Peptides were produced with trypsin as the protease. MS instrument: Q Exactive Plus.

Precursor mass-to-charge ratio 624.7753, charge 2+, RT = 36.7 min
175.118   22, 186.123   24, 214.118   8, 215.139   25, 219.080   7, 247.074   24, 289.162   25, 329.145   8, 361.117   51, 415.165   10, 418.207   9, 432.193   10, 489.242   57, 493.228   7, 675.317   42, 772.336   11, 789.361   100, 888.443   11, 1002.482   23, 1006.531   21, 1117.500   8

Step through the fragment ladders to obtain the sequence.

Precursor neutral mass is 1247.536 Da (m/z 624.7753, charge state 2+).

For the y series, read from the C-terminus and start from water plus a proton (19.018):
y1 175.118: +156.100 = R
y2 289.162: +114.044 = N
y3 418.207: +129.045 = E
y4 489.242: +71.035 = A
y5 675.317: +186.075 = W
y6 789.361: +114.044 = N
y7 888.443: +99.082 = V
y8 1002.482: +114.039 = N
y9 1117.500: +115.018 = D
Mass difference, last y ion to MH+: 131.04 = M

b ions read from the N-terminal end; the starting point is a proton (1.007):
b2 247.074: +246.067 = a gap consistent with D + M
b3 361.117: +114.043 = N

Matched to MDNVNWAENR, 1247.535 Da calc.

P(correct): 99%
Peaks accounted for:
175.12	y1
186.12	int NV-CO
214.12	int NV
219.08	a2
247.07	b2
289.16	y2
329.15	int DNV
361.12	b3
418.21	y3
489.24	y4
493.23	y8-NH3++
675.32	y5
772.34	y6-NH3
789.36	y6
888.44	y7
1002.48	y8
1117.50	y9